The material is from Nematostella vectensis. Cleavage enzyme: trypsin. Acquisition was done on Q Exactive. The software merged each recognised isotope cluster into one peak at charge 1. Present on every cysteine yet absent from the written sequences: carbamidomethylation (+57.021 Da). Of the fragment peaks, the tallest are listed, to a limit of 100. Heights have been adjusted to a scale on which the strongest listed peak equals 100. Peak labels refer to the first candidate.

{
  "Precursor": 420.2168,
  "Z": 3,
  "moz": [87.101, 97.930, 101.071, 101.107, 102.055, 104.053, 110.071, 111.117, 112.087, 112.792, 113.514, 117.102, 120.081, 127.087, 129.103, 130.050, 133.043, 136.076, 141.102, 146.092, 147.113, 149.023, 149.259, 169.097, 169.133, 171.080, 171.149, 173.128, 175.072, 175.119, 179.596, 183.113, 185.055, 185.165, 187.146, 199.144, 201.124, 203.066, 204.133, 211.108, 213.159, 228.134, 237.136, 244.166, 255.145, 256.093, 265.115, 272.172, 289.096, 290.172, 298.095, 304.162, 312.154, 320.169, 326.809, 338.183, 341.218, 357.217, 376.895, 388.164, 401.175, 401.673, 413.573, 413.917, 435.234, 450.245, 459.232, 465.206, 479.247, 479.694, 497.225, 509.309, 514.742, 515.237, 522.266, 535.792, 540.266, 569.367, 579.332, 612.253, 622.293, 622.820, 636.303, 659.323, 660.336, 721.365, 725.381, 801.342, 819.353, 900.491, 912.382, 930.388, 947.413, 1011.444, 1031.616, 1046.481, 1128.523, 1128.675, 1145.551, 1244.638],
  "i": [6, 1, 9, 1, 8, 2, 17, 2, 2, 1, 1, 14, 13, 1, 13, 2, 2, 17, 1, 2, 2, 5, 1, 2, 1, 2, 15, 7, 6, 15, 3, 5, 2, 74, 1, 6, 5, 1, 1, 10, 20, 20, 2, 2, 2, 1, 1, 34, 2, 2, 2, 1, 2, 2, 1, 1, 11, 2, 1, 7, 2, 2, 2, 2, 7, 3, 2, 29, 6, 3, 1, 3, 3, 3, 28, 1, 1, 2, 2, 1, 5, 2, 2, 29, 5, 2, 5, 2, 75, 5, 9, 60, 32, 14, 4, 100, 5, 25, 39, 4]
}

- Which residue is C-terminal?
  Residue: arginine (R).

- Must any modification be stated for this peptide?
  No, none to report.

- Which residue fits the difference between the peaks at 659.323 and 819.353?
  The two peaks differ by 160.030; this matches cysteine (C) with carbamidomethylation, residue mass 160.031.

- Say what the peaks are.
  1046.481 = y8 | 819.353 = y6 | 185.165 = a2 | 930.388 = y7-NH3 | 1145.551 = y9 | 272.172 = y2 | 947.413 = y7 | 659.323 = y5 | 465.206 = y7-H2O++ | 522.266 = y4 | 213.159 = b2 | 228.134 = VQ internal | 110.071 = imm H | 136.076 = imm Y | 175.119 = y1 | 171.149 = VV-CO internal | 101.071 = imm Q | 435.234 = y3 | 388.164 = VQC internal | 199.144 = VV internal | 1128.523 = y9-NH3 | 514.742 = y8-H2O++ | 133.043 = imm C(cam) | 298.095 = CH internal | 112.087 = imm R-NH3 | 255.145 = y2-NH3 | 801.342 = y6-H2O | 401.175 = y6-H2O++ | 289.096 = QC internal

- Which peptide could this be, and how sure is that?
  IVVQCHSYPR
Estimated confidence: 0.99

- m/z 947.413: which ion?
  mz=947.413; ion=y7; description=the last 7 residues (QCHSYPR), charge 1+

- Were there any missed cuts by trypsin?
  Zero.